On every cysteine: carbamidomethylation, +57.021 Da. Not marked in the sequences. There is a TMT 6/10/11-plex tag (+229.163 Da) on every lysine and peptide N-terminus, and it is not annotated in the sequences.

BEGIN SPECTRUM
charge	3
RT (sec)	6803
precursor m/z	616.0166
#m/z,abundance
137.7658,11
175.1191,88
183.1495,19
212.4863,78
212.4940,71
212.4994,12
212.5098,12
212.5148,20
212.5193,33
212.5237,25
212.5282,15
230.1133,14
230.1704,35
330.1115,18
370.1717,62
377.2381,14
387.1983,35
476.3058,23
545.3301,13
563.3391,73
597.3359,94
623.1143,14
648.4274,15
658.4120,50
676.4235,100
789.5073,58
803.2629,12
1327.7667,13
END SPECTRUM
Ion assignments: y1 at 175.1191, intact tag at 230.1704, y3-NH3 at 370.1717, b1 at 377.2381, y3 at 387.1983, b2 at 476.3058, b3-H2O at 545.3301, b3 at 563.3391, y5 at 597.3359, a4 at 648.4274, b4-H2O at 658.4120, b4 at 676.4235, b5 at 789.5073
Peptide: FVSILMESIPLPDR
P(correct): 99%
Modified residues: only the fixed ones; Bond coverage: 8 of 13; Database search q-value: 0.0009; Protein: Purine nucleoside phosphorylase (Pnp, P23492); Location: 274-287; Species: Mus musculus; Residues whose order the peaks leave open: M6-I9, P10-L11, P12-D13

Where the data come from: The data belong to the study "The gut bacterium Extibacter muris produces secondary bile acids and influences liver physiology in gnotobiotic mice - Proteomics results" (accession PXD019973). Species sampled: Mus musculus. Sample conditions: material: liver. Cleaved with trypsin. The mass spectrometer used for acquisition was Q Exactive HF.